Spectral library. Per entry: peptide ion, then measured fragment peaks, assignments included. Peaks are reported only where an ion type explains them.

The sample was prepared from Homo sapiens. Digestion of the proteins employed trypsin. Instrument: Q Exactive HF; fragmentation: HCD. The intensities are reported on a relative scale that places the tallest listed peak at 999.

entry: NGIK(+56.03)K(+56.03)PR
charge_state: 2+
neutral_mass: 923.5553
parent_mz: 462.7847
mass: [70.07,86.10,87.06,112.09,143.12,144.08,171.11,172.07,175.12,255.15,268.13,272.17,285.16,320.71,369.25,377.25,456.29,640.42,753.50,810.52]
h: [166,774,78,31,123,90,63,365,174,32,49,404,168,166,53,81,442,999,85,46]
label: ["imm P","imm L/I","a1","imm R-NH3","internal GI-CO","a2","internal GI","b2","y1","y2-NH3","b3-NH3","y2","b3","y4++","internal K(+56.03)K(+56.03)","y5++","y3","y4","y5","y6"]
ID confidence: 0.90

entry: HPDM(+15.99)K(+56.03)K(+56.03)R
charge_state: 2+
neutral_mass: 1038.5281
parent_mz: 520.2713
mass: [110.07,112.09,158.09,175.12,235.12,332.14,419.74,451.74,488.27,511.27,543.36,626.40,690.39,741.43,805.43,838.48,902.48]
h: [999,40,53,309,364,107,346,432,391,383,34,162,71,204,144,355,244]
label: ["imm H","imm R-NH3","y1-NH3","y1","b2","b3-H2O","y6-CH4SO++","y6++","parent-CH4SO++","parent-H2O++","y3","y4-CH4SO","y4","y5-CH4SO","y5","y6-CH4SO","y6"]
ID confidence: 0.90

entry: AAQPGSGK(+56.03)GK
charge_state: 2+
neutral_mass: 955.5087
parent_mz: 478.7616
mass: [70.07,84.05,84.08,101.07,115.09,129.10,130.09,143.08,147.11,200.10,204.14,243.15,271.14,334.69,343.70,388.25,398.72,445.28,483.26,532.31,589.33,668.37,686.39,797.42]
h: [116,210,354,747,200,211,26,274,57,71,48,29,105,32,152,36,238,78,76,56,133,74,999,49]
label: ["imm P","imm Q-NH3","imm K-NH3","imm Q","a2","y1-H2O","y1-NH3","b2","y1","internal AQ","y2","a3","b3","y7-H2O++","y7++","y3","y8-H2O++","y4","internal PGSGK(+56.03)","y5","y6","y7-H2O","y7","y8-NH3"]
ID confidence: 0.90

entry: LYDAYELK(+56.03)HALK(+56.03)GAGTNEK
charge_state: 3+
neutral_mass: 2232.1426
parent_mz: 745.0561
mass: [207.11,235.11,249.16,258.14,276.16,277.16,279.10,293.11,298.21,322.19,350.14,373.17,390.20,392.18,427.25,463.22,479.18,491.25,506.31,548.27,591.32,619.30,658.31,676.33,683.38,739.92,795.44,804.44,860.45,885.97,912.49,921.50,970.00,970.50,973.53,979.01,1044.57,1060.54,1163.61,1181.63,1260.64,1365.75,1373.71]
h: [43,46,999,67,54,241,122,71,47,59,187,47,110,370,40,85,107,69,55,233,149,107,40,629,150,152,84,172,340,264,45,216,56,90,225,512,313,139,44,396,75,99,54]
label: ["internal AY-CO","internal AY","a2","y2-H2O","y2","b2","internal YD","internal YE","internal LK(+56.03)","internal K(+56.03)H","internal YDA","y3-NH3","y3","b3","internal ELK(+56.03)","b4","internal DAYE","y4","internal LK(+56.03)HA","y5","y11++","y6","y7-H2O","y7","y12++","y13++","y14-H2O++","y14++","y8","y15++","y16-H2O++","y16++","y17-H2O++","b17-H2O++","y9","y17++","y10","y18++","y11-H2O","y11","b10","y12","b11"]
ID confidence: 0.90